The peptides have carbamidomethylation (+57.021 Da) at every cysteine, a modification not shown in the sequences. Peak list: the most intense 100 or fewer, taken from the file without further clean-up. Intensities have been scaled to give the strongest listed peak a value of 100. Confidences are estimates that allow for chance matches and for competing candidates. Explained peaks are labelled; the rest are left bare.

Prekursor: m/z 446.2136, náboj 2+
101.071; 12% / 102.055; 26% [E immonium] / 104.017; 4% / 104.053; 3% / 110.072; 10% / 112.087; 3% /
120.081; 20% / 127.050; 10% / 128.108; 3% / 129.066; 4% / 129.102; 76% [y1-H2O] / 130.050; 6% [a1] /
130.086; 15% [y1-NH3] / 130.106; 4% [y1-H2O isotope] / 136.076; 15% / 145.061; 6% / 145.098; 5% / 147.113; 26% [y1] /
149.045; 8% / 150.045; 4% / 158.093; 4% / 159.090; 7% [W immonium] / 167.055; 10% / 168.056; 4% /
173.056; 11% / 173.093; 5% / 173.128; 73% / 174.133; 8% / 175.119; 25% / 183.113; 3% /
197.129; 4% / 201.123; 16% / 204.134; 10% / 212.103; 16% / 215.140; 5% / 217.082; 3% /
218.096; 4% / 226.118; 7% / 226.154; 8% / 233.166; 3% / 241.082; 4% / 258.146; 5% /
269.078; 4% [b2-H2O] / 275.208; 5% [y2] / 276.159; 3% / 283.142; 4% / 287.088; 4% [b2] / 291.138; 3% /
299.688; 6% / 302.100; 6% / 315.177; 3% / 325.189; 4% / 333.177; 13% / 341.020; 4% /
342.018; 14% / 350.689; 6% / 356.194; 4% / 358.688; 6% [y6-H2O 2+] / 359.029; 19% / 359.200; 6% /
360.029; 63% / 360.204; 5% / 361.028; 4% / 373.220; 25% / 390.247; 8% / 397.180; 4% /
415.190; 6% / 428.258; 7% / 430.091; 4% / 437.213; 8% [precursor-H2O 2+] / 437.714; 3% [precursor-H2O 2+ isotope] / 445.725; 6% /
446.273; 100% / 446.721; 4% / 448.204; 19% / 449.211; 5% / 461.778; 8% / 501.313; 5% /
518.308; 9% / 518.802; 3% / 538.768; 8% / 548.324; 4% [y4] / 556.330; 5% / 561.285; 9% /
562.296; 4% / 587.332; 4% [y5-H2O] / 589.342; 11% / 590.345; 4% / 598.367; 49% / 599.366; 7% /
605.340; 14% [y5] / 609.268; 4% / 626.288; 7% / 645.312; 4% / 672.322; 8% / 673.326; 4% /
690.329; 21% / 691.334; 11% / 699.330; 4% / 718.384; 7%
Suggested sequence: (fo)-EEGSWKK (confidence 25%); or other (confidence 75%)

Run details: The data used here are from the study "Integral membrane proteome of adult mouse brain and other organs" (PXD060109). The sample is from Mus musculus. The sample: genotype: wild type; material: intestine; extract: integral membrane fraction (carbonate-extracted); time: adult. Digestion enzyme: trypsin.